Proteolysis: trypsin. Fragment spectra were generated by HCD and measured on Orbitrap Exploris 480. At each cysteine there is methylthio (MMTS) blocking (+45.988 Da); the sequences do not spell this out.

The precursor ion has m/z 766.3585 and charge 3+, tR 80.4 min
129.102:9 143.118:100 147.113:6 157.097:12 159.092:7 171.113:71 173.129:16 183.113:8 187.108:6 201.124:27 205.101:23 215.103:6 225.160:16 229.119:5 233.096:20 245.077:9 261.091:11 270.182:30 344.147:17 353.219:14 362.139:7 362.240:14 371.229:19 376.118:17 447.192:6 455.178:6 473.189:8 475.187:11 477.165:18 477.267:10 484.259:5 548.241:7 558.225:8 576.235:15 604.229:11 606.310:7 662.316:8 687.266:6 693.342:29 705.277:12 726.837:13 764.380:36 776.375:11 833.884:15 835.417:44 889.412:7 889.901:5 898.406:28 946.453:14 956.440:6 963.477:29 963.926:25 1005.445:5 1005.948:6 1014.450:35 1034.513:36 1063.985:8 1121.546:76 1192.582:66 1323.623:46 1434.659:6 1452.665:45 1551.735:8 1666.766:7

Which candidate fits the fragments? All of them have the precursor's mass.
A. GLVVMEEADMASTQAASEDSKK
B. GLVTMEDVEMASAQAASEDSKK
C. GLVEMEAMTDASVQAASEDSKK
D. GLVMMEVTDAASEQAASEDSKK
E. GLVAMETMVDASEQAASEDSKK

(B)
b and y ions with a match: 12 for A, 26 for B, 12 for C, 12 for D and 12 for E.

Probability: 0.99
Peak annotations: 143.118 is a2+, 1121.546 is y11+, 171.113 is b2+, 1192.582 is y12+, 1323.623 is y13+, 1452.665 is y14+, 835.417 is y8+, 764.380 is y7+, 1034.513 is y10+, 1014.450 is y19++, 270.182 is b3+, 693.342 is y6+, 963.477 is y9+, 898.406 is y17++, 201.124 is VT internal, 963.926 is y18++, 205.101 is TM-CO internal, 233.096 is TM internal, 371.229 is b4+, 477.165 is TMED internal, 344.147 is EDV internal, 376.118 is MED internal, 173.129 is VT-CO internal, 833.884 is y16++, 946.453 is y9-NH3+, 362.240 is y3+, 353.219 is b4-H2O+, 726.837 is y14++, 261.091 is ME internal, 776.375 is y15++, 475.187 is MEDV internal, 477.267 is y4+, 245.077 is ED internal, 129.102 is y1-H2O+, 1063.985 is y20++, 473.189 is EDVE internal, 662.316 is y13++, 183.113 is VT-H2O internal, 1551.735 is y15+, 606.310 is y5+, 362.139 is TME internal, 1666.766 is y16+, 1005.948 is y19-H2O++ iso1, 1434.659 is y14-H2O+, 187.108 is DV-CO internal, 956.440 is b9-H2O+, 147.113 is y1+, 215.103 is DV internal, 889.901 is y17-NH3++, 229.119 is VE internal, 484.259 is b5-H2O+, 1005.445 is y19-H2O++